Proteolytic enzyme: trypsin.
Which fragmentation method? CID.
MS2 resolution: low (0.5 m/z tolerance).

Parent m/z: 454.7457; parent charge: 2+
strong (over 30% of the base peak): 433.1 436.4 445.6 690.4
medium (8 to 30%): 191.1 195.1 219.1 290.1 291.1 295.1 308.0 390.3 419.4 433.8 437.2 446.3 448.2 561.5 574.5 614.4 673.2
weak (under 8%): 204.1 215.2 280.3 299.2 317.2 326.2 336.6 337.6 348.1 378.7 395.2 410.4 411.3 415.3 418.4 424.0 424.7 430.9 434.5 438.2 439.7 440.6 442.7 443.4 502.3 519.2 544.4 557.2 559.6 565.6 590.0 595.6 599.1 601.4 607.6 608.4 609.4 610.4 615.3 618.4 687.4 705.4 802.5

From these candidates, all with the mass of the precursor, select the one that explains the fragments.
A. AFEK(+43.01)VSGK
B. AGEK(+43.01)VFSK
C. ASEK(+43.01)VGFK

A: AFEK(+43.01)VSGK. The matched b and y ions number 11 for A, 4 for B and 3 for C.

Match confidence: high, 90%
Fragment assignments: 204.1 (y2), 291.1 (y3), 390.3 (y4), 561.5 (y5), 690.4 (y6), 419.4 (y7++), 219.1 (b2), 348.1 (b3), 519.2 (b4), 618.4 (b5), 705.4 (b6), 502.3 (b4-NH3), 601.4 (b5-NH3), 687.4 (b6-H2O), 191.1 (a2), 445.6 (precursor-H2O++)